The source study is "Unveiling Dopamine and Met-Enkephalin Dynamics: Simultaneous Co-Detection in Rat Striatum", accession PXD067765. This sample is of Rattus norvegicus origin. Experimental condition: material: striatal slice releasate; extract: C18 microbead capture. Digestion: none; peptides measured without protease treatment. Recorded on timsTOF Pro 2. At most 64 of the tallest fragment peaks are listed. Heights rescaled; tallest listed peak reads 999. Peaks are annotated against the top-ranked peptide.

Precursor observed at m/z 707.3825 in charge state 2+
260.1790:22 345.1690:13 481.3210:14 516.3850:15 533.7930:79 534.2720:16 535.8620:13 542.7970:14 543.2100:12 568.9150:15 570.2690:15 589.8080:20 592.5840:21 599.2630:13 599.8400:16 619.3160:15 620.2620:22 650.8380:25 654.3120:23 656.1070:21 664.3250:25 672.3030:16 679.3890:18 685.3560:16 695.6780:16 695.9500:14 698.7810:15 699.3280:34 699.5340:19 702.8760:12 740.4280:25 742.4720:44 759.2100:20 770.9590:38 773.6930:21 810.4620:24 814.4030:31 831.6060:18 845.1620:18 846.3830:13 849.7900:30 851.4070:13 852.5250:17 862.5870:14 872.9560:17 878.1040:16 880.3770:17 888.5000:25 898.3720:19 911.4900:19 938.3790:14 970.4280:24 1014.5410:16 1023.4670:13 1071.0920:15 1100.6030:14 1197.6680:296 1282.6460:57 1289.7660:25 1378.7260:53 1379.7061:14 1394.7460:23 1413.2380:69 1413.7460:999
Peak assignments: 516.39 = y4, 742.47 = y6, 1100.60 = y9, 1197.67 = y10, 898.37 = b8, 1282.65 = b11, 852.53 = y7-H2O, 880.38 = b8-H2O, 1413.75 = prec
Putative peptide: SEPTEQPEKKKI
Probability correct: 0.90
Next best: none in contention
Calculated monoisotopic mass: 1412.7511 Da
Precursor error: -0.5 ppm
Bond coverage: 5 of 11
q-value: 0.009
Stretches of unproven order: S1-E2, T4-Q6, P7-E8